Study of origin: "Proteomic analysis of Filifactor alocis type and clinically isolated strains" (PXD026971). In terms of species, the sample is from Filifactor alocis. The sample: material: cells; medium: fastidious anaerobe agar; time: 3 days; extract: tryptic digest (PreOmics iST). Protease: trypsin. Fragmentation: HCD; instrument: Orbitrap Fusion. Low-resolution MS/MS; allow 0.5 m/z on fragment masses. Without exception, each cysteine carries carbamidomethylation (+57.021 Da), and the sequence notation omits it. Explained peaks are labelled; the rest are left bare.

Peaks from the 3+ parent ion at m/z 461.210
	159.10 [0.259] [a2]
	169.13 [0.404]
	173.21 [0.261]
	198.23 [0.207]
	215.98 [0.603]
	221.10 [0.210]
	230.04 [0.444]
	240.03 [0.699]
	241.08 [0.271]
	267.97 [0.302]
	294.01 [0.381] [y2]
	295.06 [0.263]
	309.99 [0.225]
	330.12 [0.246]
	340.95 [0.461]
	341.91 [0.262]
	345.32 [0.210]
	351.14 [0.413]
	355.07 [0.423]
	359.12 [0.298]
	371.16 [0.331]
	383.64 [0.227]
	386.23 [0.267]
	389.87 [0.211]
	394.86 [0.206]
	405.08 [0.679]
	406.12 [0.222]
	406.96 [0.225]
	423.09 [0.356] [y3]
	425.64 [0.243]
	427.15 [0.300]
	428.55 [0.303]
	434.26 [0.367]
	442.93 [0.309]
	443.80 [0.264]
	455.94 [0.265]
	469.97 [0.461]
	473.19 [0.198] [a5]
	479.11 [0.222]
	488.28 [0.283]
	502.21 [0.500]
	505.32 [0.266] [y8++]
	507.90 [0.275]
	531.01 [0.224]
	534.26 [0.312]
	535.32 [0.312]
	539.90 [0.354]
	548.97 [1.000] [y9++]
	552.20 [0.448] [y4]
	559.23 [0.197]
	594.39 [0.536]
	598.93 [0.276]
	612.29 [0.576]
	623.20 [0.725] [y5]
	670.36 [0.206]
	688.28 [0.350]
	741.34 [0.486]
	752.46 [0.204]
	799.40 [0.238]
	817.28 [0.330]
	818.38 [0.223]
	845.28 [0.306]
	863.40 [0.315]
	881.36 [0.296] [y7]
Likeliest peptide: EGVSKEEAEEM[Oxidation]K
Posterior probability: 0.99
Monoisotopic mass: 1380.6079 Da
Matched intensity: 18%
Backbone bonds with an ion: 7 of 11
Protein's organism: Filifactor alocis
Observed mass: 1380.608 Da
Residues the ladder does not order: E1-V3, M11-K12